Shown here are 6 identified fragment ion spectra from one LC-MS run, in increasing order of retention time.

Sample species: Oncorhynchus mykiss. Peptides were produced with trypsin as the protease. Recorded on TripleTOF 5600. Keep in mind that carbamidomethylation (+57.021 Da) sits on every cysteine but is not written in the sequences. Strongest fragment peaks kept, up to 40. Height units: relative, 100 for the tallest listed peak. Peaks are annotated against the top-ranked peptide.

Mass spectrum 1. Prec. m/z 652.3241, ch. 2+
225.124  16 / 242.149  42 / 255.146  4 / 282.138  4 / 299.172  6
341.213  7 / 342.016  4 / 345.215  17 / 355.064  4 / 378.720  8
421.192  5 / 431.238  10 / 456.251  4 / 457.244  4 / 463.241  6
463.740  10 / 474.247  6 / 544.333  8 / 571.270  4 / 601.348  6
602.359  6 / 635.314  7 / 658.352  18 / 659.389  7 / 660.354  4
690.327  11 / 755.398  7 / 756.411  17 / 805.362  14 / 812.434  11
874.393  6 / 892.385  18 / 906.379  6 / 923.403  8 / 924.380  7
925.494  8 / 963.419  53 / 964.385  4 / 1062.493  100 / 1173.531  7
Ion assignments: 345.215 y3 +PTK, 474.247 y4 +E, 690.327 y6 +TD, 805.362 y7 +D, 892.385 y8 +S, 963.419 y9 +A, 1062.493 y10 +V, 242.149 b2 +IQ, 341.213 b3 +V, 456.251 y4-H2O, 571.270 y5-H2O, 874.393 y8-H2O, 1173.531 y11-NH3, 225.124 b2-NH3, 299.172 int(QVA)
Candidate sequences:
1. IQVASDTDEPTK, 99%
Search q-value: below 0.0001

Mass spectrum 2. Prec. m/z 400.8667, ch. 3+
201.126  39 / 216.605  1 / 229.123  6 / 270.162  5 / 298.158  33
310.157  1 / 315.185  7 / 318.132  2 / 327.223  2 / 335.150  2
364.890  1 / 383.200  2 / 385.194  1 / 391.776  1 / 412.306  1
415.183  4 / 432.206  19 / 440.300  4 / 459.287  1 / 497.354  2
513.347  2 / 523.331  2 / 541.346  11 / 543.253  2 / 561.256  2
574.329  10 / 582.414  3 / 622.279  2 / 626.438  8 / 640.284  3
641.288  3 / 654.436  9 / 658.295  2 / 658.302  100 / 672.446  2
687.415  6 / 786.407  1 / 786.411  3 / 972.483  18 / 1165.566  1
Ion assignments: 335.150 y2 +CR, 432.206 y3 +P, 216.605 y3++, 561.256 y4 +E, 658.295 y5 +P, 786.407 y6 +K, 972.483 y7 +W, 229.123 b2 +DI, 385.194 b6++, 318.132 y2-NH3, 415.183 y3-NH3, 640.284 y5-H2O, 641.288 y5-NH3, 201.126 a2
Candidate sequences:
1. DIWKPEPCR, 99%
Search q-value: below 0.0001

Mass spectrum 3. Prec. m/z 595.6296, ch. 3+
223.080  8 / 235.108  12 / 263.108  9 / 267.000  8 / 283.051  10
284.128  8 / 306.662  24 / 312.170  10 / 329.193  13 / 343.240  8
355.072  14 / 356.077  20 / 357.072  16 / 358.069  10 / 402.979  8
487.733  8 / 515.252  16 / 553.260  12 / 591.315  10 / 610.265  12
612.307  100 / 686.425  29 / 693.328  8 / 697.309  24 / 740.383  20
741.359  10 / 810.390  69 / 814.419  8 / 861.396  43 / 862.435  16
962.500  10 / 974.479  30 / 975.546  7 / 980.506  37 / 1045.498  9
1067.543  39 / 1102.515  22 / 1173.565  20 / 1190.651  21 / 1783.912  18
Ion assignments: 329.193 y3 +PGR, 515.252 y5 +GE, 612.307 y6 +P, 306.662 y6++, 740.383 y8 +GA, 610.265 b7, 861.396 b10 +PPG, 974.479 b11 +L, 1045.498 b12 +A, 1102.515 b13 +G, 1173.565 b14 +A, 312.170 y3-NH3
Candidate sequences:
1. GPPGPM(ox)GPPGLAGAPGEPGR, 85%
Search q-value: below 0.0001

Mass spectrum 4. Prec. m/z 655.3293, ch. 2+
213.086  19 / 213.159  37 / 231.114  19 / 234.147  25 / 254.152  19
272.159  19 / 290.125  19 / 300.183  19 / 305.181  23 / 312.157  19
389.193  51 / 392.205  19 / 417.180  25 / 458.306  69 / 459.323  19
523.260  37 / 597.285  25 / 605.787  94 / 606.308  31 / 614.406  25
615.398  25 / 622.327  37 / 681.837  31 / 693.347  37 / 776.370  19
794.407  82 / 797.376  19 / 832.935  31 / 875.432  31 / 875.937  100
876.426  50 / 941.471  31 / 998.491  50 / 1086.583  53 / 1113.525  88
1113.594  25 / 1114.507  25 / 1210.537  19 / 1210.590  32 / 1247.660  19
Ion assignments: 234.147 y2 +SK, 305.181 y3 +A, 523.260 y5 +MS, 622.327 y6 +V, 693.347 y7 +A, 794.407 y8 +T, 941.471 y9 +F, 998.491 y10 +G, 1113.525 y11 +D, 1210.590 y12 +P, 605.787 y12++, 312.157 b3 +VPD, 389.193 y8-NH3++, 597.285 y12-NH3++, 213.086 int(PD), 231.114 int(VM), 254.152 int(TAV-H2O), 272.159 int(TAV), 417.180 int(PDGF)
Candidate sequences:
1. VPDGFTAVMSASK, 99%
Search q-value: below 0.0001

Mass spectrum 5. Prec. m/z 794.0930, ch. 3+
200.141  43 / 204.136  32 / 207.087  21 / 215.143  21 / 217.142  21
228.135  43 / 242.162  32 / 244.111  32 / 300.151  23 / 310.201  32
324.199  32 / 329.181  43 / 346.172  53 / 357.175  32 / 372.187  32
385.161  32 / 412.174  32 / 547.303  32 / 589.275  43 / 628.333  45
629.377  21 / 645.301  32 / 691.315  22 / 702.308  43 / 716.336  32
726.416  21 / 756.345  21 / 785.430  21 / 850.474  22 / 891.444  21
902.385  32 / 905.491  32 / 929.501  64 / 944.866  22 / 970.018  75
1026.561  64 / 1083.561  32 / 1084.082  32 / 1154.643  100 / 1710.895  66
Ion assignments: 204.136 y2 +GK, 547.303 y5 +LET, 929.501 y9, 1154.643 y11 +PK, 1710.895 y16, 905.491 y17++ +V, 970.018 y18++ +E, 1026.561 y19++ +I, 1083.561 y20++ +N, 215.143 b2 +TL, 329.181 b3 +N, 645.301 y6-NH3, 200.141 int(LN-CO), 228.135 int(LN)
Candidate sequences:
1. TLNIEVAEQDLPKPAVDLETGK, 90%
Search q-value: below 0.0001

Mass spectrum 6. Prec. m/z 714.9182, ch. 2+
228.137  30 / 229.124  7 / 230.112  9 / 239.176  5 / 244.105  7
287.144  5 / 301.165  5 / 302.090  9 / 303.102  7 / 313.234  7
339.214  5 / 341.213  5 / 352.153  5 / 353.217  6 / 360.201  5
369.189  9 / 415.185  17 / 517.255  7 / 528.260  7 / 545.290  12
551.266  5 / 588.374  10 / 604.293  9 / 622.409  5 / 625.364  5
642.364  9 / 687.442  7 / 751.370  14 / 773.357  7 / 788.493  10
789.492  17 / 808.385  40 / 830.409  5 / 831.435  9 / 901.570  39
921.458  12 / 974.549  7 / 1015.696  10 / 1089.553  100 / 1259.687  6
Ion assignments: 588.374 y5, 687.442 y6 +V, 788.493 y7 +T, 901.570 y8 +I, 415.185 b4, 528.260 b5 +I
Candidate sequences:
1. LDGEIITVTQVLK, 90%
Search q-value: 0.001